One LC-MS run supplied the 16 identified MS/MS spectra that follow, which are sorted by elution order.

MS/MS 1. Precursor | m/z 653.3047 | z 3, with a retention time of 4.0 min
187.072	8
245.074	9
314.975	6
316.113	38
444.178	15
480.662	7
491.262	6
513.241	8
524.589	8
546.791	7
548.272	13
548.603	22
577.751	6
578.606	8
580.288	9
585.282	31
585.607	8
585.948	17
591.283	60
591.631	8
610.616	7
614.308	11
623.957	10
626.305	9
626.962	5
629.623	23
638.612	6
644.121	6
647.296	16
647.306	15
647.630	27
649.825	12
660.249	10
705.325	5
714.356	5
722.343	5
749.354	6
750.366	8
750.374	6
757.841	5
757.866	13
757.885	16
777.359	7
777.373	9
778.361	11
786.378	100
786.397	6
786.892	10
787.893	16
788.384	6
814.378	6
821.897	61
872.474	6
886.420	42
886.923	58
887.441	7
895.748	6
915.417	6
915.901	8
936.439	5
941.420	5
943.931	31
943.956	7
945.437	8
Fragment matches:
614.31 → y10 2+
649.83 → y11 2+
714.36 → y12 2+
757.87 → y13 2+
786.38 → y14 2+
821.90 → y15 2+
886.42 → y16 2+
591.28 → y16 3+
943.93 → y17 2+
629.62 → y17 3+
187.07 → b2
316.11 → b3
444.18 → b5
660.25 → b7
788.38 → y7-NH3
749.35 → y13-NH3 2+
777.37 → y14-H2O 2+
647.30 → parent-H2O 3+
647.63 → parent-NH3 3+
245.07 → internal DE
886.92 → y16 2+ isotope
Candidate: ADEAGSEAHREGETRNTK, 0.90

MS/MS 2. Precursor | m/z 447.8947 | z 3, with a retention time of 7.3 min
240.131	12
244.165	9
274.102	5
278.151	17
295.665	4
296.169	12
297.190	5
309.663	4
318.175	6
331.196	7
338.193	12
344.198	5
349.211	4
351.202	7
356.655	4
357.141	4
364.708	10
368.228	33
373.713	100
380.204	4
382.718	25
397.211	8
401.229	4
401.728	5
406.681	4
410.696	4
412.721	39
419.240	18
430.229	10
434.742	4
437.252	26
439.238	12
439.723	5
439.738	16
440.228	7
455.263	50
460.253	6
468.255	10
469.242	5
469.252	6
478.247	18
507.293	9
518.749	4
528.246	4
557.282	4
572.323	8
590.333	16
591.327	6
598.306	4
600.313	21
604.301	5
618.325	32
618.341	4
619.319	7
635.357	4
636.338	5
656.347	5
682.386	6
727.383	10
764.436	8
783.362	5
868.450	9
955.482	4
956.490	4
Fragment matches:
244.17 → y2
331.20 → y3
468.26 → y4
682.39 → y6
868.45 → y8
955.48 → y9
478.25 → y9 2+
557.28 → y11 2+
397.21 → y7-H2O 2+
469.24 → y9-H2O 2+
956.49 → y9 isotope
Candidate: VESASGETLHSPK, 0.90

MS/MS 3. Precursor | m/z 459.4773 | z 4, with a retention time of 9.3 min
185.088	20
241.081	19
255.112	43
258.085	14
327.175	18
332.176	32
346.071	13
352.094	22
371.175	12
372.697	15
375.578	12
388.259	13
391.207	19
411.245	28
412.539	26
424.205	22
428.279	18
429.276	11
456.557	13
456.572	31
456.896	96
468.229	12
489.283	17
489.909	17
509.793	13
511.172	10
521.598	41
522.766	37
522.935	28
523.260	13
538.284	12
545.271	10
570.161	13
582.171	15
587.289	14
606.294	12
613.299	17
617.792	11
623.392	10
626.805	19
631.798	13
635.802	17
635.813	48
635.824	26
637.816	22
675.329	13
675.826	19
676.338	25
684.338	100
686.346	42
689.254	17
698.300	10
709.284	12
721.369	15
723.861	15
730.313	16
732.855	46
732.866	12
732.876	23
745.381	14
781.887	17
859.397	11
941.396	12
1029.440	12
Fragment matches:
428.28 → y3
372.70 → y6 2+
859.40 → y7
522.77 → y9 2+
587.29 → y10 2+
635.81 → y11 2+
424.21 → y11 3+
684.34 → y12 2+
456.56 → y12 3+
732.87 → y13 2+
371.18 → b4
468.23 → b5
411.25 → y3-NH3
613.30 → y5-NH3
626.81 → y11-H2O 2+
675.33 → y12-H2O 2+
675.83 → y12-NH3 2+
723.86 → y13-H2O 2+
Candidate: LGCPPPPEGKDNSDRPR, 0.99

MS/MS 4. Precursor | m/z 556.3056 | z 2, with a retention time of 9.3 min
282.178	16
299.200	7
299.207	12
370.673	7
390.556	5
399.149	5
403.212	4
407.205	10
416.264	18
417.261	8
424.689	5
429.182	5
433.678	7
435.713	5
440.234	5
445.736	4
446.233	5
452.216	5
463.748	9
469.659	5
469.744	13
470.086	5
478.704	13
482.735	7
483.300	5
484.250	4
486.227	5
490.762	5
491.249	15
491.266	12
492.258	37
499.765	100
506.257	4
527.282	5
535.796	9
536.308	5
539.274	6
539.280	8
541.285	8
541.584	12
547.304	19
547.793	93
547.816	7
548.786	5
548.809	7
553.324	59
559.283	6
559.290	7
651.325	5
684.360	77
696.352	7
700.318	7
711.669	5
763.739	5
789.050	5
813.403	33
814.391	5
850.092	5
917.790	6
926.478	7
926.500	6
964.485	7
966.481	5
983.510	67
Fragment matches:
416.26 → y3
553.32 → y4
684.36 → y5
813.40 → y6
407.21 → y6 2+
926.48 → y7
463.75 → y7 2+
983.51 → y8
492.26 → y8 2+
299.21 → b3
559.29 → b5
696.35 → b6
490.76 → b8 2+
966.48 → y8-NH3
282.18 → b3-NH3
541.29 → b5-H2O
547.30 → parent-H2O 2+
547.79 → parent-NH3 2+
Candidate: KGIEMHQRL, 0.99

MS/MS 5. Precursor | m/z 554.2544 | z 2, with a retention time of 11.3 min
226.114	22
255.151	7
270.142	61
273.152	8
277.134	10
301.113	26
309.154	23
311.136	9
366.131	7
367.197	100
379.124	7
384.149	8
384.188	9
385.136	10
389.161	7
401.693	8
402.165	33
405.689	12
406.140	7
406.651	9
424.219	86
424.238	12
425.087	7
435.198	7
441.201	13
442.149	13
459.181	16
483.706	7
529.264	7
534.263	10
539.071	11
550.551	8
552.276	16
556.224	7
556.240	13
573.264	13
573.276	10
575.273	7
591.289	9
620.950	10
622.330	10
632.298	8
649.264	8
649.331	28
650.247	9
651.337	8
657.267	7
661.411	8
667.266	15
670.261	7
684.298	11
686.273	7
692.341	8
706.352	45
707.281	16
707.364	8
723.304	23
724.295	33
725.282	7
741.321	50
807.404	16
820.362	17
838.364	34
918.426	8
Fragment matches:
270.14 → y3
367.20 → y4
424.22 → y5
552.28 → y6
649.33 → y7
706.35 → y8
807.40 → y9
301.11 → b3
402.17 → b4
459.18 → b5
556.24 → b6
684.30 → b7
741.32 → b8
838.36 → b9
632.30 → y7-NH3
918.43 → y10-H2O
384.15 → b4-H2O
385.14 → b4-NH3
442.15 → b5-NH3
667.27 → b7-NH3
723.30 → b8-H2O
724.30 → b8-NH3
820.36 → b9-H2O
309.15 → internal GPPG
384.19 → internal TGPQ
534.26 → internal PQGPPG
Candidate: NGETGPQGPPGP, 0.99

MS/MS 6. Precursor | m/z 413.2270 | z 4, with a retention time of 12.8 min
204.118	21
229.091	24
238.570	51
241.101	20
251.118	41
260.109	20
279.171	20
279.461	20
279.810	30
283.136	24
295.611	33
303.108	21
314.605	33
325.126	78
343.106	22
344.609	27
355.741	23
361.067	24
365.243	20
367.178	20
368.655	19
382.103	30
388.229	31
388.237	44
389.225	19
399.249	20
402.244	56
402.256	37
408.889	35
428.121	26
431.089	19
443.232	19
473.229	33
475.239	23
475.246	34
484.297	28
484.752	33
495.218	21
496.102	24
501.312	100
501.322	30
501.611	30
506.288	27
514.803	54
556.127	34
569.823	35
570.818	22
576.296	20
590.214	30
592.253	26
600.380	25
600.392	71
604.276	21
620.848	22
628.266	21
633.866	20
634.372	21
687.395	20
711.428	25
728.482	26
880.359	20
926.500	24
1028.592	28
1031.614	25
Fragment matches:
402.24 → y3
501.31 → y4
600.38 → y5
728.48 → y6
1028.59 → y9
514.80 → y9 2+
501.61 → y13 3+
484.30 → y4-NH3
506.29 → y9-NH3 2+
569.82 → y10-H2O 2+
633.87 → y11-H2O 2+
634.37 → y11-NH3 2+
251.12 → a2
475.24 → internal MSKQ
Candidate: FMSKQEGNKVVNRL, 0.90

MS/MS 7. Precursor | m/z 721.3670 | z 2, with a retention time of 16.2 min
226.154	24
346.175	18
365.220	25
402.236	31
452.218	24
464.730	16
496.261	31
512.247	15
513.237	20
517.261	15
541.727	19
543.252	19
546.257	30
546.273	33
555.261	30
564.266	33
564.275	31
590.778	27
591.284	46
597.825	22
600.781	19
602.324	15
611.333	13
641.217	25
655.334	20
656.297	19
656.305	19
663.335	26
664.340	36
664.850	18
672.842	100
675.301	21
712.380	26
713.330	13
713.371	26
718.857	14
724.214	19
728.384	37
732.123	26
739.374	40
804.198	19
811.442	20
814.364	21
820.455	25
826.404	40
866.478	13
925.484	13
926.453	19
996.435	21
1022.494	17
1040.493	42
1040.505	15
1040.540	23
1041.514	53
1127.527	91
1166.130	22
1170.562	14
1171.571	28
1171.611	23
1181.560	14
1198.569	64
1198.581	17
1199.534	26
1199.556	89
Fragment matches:
402.24 → y4
517.26 → y5
739.37 → b7
826.40 → b8
925.48 → b9
1040.51 → b10
1127.53 → b11
564.27 → b11 2+
1198.57 → b12
226.15 → y2-H2O
1022.49 → b10-H2O
512.25 → b10-NH3 2+
555.26 → b11-H2O 2+
1181.56 → b12-NH3
590.78 → b12-H2O 2+
591.28 → b12-NH3 2+
655.33 → b13-NH3 2+
Candidate: (pyro)-QLAGTRESVDSAKP, 0.90

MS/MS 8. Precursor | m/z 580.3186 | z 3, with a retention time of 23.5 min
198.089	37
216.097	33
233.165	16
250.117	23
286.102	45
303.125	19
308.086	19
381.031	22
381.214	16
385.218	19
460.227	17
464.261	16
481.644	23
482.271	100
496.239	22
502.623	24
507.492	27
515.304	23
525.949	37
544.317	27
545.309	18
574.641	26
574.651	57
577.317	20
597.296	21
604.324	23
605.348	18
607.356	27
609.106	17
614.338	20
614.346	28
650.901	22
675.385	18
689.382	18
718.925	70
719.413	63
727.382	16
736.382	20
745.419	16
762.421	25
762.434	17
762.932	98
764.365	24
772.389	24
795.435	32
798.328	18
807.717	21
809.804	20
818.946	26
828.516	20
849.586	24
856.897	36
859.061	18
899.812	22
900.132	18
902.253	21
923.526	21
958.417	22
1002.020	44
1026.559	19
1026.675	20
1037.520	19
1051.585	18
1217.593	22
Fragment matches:
385.22 → y3
482.27 → y4
597.30 → y5
795.44 → y7
923.53 → y8
718.93 → y13 2+
762.43 → y14 2+
216.10 → b2
303.13 → b3
464.26 → y4-H2O
198.09 → b2-H2O
286.10 → b3-NH3
496.24 → b5-NH3
1026.56 → b10-NH3
574.64 → parent-NH3 3+
Candidate: SQSPLFVGKVVDPTHK, 0.90

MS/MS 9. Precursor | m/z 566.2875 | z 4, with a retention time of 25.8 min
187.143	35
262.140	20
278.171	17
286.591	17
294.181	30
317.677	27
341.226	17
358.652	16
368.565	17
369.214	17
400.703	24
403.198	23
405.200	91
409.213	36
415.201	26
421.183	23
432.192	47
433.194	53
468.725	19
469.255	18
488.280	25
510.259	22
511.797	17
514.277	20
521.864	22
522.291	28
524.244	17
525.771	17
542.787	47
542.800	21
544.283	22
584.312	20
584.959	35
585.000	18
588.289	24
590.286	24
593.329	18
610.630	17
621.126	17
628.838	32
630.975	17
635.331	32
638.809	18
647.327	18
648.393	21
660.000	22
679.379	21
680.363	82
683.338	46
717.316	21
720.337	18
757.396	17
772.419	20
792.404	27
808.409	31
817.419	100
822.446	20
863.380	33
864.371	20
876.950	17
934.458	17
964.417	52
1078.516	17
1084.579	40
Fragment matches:
294.18 → y2
409.21 → y3
522.29 → y4
680.36 → y6
817.42 → y7
1084.58 → y10
542.79 → y10 2+
808.41 → y15 2+
876.95 → y16 2+
584.96 → y16 3+
683.34 → y19 3+
647.33 → b6
400.70 → y7-NH3 2+
584.31 → y11-H2O 2+
187.14 → a2
369.21 → internal TPAV
421.18 → internal HPAD
433.19 → internal ASHH
Candidate: TLASHHPADFTPAVHASLDKF, 0.90

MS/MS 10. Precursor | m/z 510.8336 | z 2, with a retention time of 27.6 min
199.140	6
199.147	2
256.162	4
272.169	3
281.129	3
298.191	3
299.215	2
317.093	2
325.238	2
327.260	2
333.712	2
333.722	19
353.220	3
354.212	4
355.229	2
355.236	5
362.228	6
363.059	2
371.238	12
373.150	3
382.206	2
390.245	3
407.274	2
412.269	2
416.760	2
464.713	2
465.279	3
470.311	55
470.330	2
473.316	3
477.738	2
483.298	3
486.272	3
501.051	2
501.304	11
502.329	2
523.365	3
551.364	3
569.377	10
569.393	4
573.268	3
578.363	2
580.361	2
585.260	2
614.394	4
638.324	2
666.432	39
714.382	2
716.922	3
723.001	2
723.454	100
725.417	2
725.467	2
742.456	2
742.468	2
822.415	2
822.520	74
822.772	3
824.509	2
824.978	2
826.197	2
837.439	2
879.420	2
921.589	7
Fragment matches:
272.17 → y2
371.24 → y3
470.31 → y4
569.38 → y5
666.43 → y6
333.72 → y6 2+
723.45 → y7
362.23 → y7 2+
822.52 → y8
921.59 → y9
199.15 → b2
355.24 → b4
551.36 → b6
354.21 → y3-NH3
523.37 → a6
353.22 → internal VVGP
Candidate: VVVGPVVVPR, 0.99

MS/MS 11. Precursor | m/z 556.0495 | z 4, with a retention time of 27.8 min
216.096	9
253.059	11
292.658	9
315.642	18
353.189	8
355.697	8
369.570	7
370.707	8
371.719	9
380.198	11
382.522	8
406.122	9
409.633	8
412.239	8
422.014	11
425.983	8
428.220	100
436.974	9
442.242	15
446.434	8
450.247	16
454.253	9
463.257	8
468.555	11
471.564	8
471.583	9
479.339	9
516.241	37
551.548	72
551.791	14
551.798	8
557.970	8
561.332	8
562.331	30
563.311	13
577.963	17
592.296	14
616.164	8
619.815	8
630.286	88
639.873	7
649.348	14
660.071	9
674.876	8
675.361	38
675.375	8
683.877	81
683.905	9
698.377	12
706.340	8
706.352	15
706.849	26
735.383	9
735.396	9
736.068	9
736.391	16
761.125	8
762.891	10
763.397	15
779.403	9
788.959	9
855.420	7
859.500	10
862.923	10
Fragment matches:
516.24 → y4
630.29 → y5
315.64 → y5 2+
428.22 → y7 2+
592.30 → y10 2+
706.35 → y12 2+
762.89 → y13 2+
698.38 → y18 3+
292.66 → b5 2+
463.26 → b8 2+
683.88 → b12 2+
454.25 → b8-H2O 2+
674.88 → b12-H2O 2+
675.36 → b12-NH3 2+
216.10 → a2
551.55 → parent-H2O 4+
551.79 → parent-NH3 4+
442.24 → internal DIGR
551.80 → parent-H2O 4+ isotope
675.38 → b12-H2O 2+ isotope
706.85 → y12 2+ isotope
763.40 → y13 2+ isotope
Candidate: QDIRALLDIGRDPKNPRED, 0.99

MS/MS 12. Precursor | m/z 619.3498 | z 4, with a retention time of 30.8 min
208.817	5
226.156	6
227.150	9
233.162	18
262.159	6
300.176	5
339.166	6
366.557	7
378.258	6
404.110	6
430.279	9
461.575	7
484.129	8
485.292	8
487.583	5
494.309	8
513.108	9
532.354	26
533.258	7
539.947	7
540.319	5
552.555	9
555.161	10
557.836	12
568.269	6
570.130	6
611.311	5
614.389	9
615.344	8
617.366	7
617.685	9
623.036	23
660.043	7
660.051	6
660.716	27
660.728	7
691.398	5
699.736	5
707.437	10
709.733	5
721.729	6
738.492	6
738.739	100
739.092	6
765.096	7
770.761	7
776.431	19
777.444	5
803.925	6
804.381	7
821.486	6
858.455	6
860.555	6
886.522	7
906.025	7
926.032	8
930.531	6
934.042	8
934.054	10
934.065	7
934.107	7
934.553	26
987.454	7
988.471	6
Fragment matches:
532.35 → y4
557.84 → y9 2+
614.39 → y10 2+
821.49 → y13 2+
934.05 → y15 2+
623.04 → y15 3+
709.73 → y17 3+
738.74 → y18 3+
776.43 → y19 3+
485.29 → y8-NH3 2+
233.16 → a2
Candidate: FISMEPKVEWIQQQVVKKRT, 0.90

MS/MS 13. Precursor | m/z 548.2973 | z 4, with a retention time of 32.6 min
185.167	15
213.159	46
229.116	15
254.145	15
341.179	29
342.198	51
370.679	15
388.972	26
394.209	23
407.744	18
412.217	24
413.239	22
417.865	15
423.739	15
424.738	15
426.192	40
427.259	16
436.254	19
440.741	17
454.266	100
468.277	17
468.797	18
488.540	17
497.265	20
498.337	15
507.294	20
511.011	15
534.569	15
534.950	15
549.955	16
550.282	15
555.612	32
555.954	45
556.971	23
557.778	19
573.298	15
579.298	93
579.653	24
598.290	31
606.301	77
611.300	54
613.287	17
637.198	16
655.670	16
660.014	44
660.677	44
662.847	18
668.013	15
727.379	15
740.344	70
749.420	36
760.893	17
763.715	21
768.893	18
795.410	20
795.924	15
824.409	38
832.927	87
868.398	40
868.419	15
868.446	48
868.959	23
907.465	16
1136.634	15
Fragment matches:
497.27 → y4
611.30 → y5
740.34 → y6
370.68 → y6 2+
868.40 → y7
557.78 → y9 2+
606.30 → y10 2+
662.85 → y11 2+
832.93 → y14 2+
555.61 → y14 3+
868.45 → y15 2+
579.30 → y15 3+
660.01 → y17 3+
213.16 → b2
342.20 → b3
426.19 → y7-NH3 2+
824.41 → y14-NH3 2+
185.17 → a2
229.12 → internal VE
341.18 → internal PDK
412.22 → internal APDK
413.24 → internal VELA
454.27 → internal PDKL
Candidate: LVELAPDKLPFVQENGRHQ, 0.99

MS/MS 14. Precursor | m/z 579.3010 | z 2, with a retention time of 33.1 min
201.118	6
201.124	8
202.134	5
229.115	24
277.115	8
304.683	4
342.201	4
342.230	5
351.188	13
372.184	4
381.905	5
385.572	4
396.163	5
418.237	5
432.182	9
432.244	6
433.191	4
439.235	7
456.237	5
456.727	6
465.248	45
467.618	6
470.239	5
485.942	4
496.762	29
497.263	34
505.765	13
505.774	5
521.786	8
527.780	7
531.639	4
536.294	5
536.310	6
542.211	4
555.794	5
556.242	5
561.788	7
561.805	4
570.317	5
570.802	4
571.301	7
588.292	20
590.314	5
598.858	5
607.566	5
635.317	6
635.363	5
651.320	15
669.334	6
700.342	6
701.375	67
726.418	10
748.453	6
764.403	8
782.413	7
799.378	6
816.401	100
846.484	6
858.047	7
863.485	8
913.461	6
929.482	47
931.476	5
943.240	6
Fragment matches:
432.18 → y3
588.29 → y4
701.38 → y5
351.19 → y5 2+
816.40 → y6
929.48 → y7
465.25 → y7 2+
521.79 → y8 2+
229.12 → b2
342.20 → b3
570.32 → b5
726.42 → b6
863.49 → b7
432.24 → b7 2+
496.76 → b8 2+
277.12 → y2-H2O
799.38 → y6-NH3
456.24 → y7-H2O 2+
456.73 → y7-NH3 2+
201.12 → a2
536.29 → internal IRHE
497.26 → b8 2+ isotope
Candidate: DLLDIRHEF, 0.99

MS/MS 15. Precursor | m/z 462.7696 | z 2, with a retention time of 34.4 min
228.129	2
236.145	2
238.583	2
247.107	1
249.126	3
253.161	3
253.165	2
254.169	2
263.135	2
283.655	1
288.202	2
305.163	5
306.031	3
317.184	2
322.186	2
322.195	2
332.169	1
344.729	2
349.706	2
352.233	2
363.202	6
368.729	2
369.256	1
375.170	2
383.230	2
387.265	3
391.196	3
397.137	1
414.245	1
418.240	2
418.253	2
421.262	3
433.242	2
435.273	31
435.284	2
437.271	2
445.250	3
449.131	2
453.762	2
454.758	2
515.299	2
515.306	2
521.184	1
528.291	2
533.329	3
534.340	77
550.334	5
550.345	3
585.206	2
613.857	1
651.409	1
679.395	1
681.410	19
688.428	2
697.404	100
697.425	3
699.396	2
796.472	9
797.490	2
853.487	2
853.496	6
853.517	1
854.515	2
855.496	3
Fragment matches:
322.19 → y2
435.27 → y3
534.34 → y4
697.40 → y5
796.47 → y6
853.50 → y7
391.20 → b4
305.16 → y2-NH3
418.24 → y3-NH3
363.20 → a4
453.76 → parent-H2O 2+
Candidate: AGVYVLRF, 0.99

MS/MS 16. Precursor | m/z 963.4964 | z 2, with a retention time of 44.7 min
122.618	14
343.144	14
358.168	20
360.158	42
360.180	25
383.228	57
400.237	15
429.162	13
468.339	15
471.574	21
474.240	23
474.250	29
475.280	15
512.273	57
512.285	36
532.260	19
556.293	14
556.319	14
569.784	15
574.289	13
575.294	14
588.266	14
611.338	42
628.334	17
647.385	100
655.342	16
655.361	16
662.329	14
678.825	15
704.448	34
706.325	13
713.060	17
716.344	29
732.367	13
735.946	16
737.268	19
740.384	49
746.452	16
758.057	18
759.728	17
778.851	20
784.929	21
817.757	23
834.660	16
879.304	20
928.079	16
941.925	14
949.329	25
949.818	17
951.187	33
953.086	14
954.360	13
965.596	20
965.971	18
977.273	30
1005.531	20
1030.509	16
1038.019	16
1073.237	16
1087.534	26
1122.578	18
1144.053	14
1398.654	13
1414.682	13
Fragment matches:
732.37 → y6
1030.51 → y10
1087.53 → y11
383.23 → b4
512.27 → b5
611.34 → b6
740.38 → b7
Candidate: (ac)-AAVVEVEVGGGALAERELD, 0.90

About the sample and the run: The sample was prepared from Mus musculus. Conditions of this sample: material: plasma; extract: endogenous peptide extract. There was no protease digestion in this experiment. For these measurements the instrument was timsTOF HT.